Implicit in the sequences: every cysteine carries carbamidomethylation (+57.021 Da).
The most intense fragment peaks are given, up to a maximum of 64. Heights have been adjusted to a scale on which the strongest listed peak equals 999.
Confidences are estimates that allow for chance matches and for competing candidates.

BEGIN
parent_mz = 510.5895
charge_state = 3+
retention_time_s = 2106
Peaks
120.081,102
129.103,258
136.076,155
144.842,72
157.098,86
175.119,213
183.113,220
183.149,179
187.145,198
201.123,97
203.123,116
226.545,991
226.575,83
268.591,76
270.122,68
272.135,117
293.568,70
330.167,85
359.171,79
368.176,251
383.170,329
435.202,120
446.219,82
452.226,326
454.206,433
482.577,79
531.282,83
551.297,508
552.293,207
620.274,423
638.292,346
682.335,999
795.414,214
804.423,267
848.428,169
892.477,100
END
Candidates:
- SSHAAPSPLMVYNR (almost certain)
Modified residues: none
Formula: C66H104N20O20S
Monoisotopic mass: 1528.7456 Da
Matched intensity: 58%
Backbone bonds with an ion: 8 of 13
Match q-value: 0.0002
From protein: NAD-binding protein (FOMPIDRAFT_160588, S8FYR4)
Stretches of unproven order: S1-A4, P6-S7, Y12-N13
Peaks accounted for:
- 136.076: imm Y
- 175.119: y1
- 272.135: y2-NH3
- 359.171: b8-H2O^2+
- 368.176: b8^2+
- 383.170: b4
- 435.202: y3-NH3
- 452.226: y3
- 454.206: b5
- 551.297: y4
- 620.274: b7-H2O
- 638.292: b7
- 682.335: y5
- 795.414: y6
- 848.428: b9
- 892.477: y7

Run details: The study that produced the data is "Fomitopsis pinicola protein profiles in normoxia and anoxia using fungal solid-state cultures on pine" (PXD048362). The sample analysed here came from Fomitopsis pinicola. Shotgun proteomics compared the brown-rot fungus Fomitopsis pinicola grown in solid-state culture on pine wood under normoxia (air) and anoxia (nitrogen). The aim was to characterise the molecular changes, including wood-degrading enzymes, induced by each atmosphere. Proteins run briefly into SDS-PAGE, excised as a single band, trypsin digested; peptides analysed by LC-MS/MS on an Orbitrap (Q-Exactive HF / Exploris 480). The proteins were cleaved with trypsin. MS instrument: Orbitrap Exploris 480.